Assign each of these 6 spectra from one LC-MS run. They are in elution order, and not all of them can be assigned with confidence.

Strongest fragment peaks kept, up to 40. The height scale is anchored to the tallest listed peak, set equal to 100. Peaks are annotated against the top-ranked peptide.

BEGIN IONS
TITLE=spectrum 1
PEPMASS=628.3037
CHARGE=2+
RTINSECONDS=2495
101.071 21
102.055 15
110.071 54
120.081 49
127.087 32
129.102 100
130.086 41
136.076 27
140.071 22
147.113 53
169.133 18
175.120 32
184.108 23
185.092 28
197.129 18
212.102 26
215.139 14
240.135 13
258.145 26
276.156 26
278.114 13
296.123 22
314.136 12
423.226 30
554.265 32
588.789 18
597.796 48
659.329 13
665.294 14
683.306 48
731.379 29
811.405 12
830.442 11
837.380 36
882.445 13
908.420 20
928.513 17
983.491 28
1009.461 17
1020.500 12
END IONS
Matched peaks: none
Candidates, best first: no reliable match
Neutral mass: 1254.593 Da

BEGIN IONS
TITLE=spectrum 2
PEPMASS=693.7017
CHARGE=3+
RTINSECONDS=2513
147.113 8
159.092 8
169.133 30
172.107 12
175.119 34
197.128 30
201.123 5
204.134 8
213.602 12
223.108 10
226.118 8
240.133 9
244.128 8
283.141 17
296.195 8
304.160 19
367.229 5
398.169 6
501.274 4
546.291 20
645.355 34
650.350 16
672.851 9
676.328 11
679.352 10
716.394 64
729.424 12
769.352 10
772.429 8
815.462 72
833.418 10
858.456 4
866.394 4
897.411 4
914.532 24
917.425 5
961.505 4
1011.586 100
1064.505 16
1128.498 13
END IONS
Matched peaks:
169.133 int PV-28
172.107 b1
175.119 y1
197.128 int PV
244.128 int DK
283.141 b2-17
296.195 int PVV
304.160 y2
398.169 b3-17
546.291 y4
645.355 y5
716.394 y6
815.462 y7
914.532 y8
1011.586 y9
Candidates, best first: {"[+43.0058]-KQDKYSM[+15.9949]KPVVAVLEER": "likely", "KQDKYSM[+15.9949]K[+43.0058]PVVAVLEER": "long shot"}
Too few site-determining ions to place the modification firmly.
From protein: Phosphoglycerate kinase (DPMN_103136, A0A9D4H9A4); Neutral mass: 2078.083 Da

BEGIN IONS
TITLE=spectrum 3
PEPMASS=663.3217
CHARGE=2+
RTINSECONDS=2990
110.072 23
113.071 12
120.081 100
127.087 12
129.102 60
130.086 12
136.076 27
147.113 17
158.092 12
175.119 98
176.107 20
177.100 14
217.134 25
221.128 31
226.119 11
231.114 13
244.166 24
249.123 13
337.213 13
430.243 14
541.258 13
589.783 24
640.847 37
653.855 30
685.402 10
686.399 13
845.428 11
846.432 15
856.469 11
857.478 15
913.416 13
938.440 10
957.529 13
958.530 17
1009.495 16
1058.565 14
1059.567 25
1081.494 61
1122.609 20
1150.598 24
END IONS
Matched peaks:
120.081 F immonium
136.076 Y immonium
158.092 y1-17
175.119 y1
217.134 a2
541.258 y9(2+)
589.783 y10(2+)
913.416 y7
Candidates, best first: {"FPPASQC[+57.0215]YSLR": "likely"}
Neutral mass: 1324.629 Da

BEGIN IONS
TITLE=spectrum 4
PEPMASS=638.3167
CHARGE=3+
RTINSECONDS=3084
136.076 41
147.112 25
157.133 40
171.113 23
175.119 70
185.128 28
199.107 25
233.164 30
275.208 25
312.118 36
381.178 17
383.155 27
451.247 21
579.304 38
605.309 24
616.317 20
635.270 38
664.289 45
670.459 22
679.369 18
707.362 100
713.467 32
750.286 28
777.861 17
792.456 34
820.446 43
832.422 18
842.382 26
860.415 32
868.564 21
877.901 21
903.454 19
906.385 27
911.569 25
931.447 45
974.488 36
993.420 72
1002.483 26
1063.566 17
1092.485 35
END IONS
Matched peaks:
136.076 Y immonium
175.119 y1
451.247 b3
579.304 b4
635.270 y4
679.369 a5
707.362 b5
792.456 a6
820.446 b6
906.385 y7
993.420 y8
1063.566 b9
1092.485 y9
Candidates, best first: {"RFFQQIVSGVDYC[+57.0215]HR selected as M+1": "near certain"}
Backbone bonds with an ion: 9 of 14; From protein: non-specific serine/threonine protein kinase (DPMN_030480, A0A9D4LZ37); Neutral mass: 1911.928 Da (M+1 peak)

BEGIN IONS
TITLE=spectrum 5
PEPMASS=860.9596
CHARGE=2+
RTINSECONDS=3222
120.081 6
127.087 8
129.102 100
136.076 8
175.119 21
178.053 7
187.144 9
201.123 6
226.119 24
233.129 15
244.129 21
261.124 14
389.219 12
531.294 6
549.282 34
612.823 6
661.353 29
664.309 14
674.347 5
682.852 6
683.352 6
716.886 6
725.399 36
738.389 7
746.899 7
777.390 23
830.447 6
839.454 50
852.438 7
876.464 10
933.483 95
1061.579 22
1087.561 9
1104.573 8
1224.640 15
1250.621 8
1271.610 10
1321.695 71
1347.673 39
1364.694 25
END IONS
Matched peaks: none
Candidates, best first: unknown
Neutral mass: 1719.905 Da

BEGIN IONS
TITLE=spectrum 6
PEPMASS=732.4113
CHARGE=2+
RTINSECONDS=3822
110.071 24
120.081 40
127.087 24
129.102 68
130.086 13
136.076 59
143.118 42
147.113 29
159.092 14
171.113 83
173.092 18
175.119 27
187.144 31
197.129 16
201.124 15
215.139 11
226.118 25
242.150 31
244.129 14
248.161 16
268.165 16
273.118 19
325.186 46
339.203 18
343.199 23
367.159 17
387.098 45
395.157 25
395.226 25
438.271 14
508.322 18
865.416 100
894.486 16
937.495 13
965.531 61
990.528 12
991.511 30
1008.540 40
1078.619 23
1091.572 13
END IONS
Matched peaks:
120.081 F immonium
129.102 y1-18
130.086 y1-17
143.118 a2
147.113 y1
171.113 b2
173.092 int AT
187.144 int TI-28
197.129 int TI-18
215.139 int TI
226.118 int AAT-18
242.150 b3
244.129 int AAT
248.161 y2
325.186 b4-18
343.199 b4
395.226 y3
438.271 b5-18
508.322 y4
937.495 y7
990.528 y8-18
991.511 y8-17
1008.540 y8
Candidates, best first: {"VAATIAEEK[+43.0058]LFTK": "very likely"}
Backbone bonds with an ion: 9 of 12; From protein: Xylose isomerase (DPMN_174955, A0A9D4E6C1); Neutral mass: 1462.808 Da

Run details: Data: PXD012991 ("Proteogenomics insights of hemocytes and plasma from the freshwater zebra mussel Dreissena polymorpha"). Source organism: Dreissena polymorpha. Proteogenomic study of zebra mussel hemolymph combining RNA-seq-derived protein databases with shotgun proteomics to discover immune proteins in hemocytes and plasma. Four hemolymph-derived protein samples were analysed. Protease: trypsin. The instrument was Q Exactive.